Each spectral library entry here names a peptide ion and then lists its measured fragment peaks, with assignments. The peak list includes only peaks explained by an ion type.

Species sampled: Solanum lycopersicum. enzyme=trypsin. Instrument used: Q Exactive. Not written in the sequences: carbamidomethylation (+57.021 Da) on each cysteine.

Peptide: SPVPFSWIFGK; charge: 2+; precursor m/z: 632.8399
ion 120.081: 8 "imm(F)"
ion 129.102: 5 "y1-H2O"
ion 147.113: 5 "y1"
ion 157.097: 53 "a2"
ion 169.134: 6 "int PV-CO"
ion 185.092: 89 "b2"
ion 197.129: 5 "int PV"
ion 204.135: 17 "y2"
ion 217.134: 16 "int PF-CO"
ion 245.128: 5 "int PF"
ion 266.151: 6 "b3-H2O"
ion 284.161: 24 "b3"
ion 332.161: 19 "int PFS"
ion 351.203: 32 "y3"
ion 464.288: 9 "y4"
ion 491.262: 20 "y8++"
ion 518.240: 23 "int PFSW"
ion 737.401: 28 "y6"
ion 884.469: 19 "y7"
ion 981.520: 100 "y8"
Chance of being right: 0.99

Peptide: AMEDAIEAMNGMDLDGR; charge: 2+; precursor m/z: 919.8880
ion 175.091: 24 "a2"
ion 175.118: 7 "y1"
ion 185.128: 5 "int AI"
ion 203.085: 26 "b2"
ion 232.140: 65 "y2"
ion 243.134: 5 "int IE"
ion 245.077: 5 "int ED"
ion 316.115: 17 "int EDA"
ion 332.128: 5 "b3"
ion 376.119: 12 "int MED"
ion 447.153: 24 "b4"
ion 460.251: 17 "y4"
ion 518.193: 20 "b5"
ion 575.279: 5 "y5"
ion 763.345: 19 "y7"
ion 877.382: 41 "y8"
ion 1008.424: 39 "y9"
ion 1079.459: 65 "y10"
ion 1190.496: 17 "y11-H2O"
ion 1191.485: 7 "y11-NH3"
ion 1208.505: 100 "y11"
ion 1321.592: 35 "y12"
ion 1392.634: 12 "y13"
ion 1507.658: 6 "y14"
Chance of being right: 0.99

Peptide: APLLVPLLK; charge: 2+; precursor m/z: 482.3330
ion 129.102: 13 "y1-H2O"
ion 141.103: 50 "a2"
ion 147.113: 14 "y1"
ion 169.097: 54 "b2"
ion 183.149: 64 "int PL-CO"
ion 199.181: 7 "int LL-CO"
ion 211.144: 45 "int PL"
ion 227.175: 10 "int LL"
ion 260.197: 25 "y2"
ion 282.182: 6 "b3"
ion 324.229: 38 "int PLL"
ion 373.285: 7 "y3"
ion 423.298: 23 "int PLLV"
ion 446.816: 14 "y8++"
ion 470.333: 100 "y4"
ion 569.405: 31 "y5"
ion 682.486: 66 "y6"
ion 795.570: 41 "y7"
Chance of being right: 0.99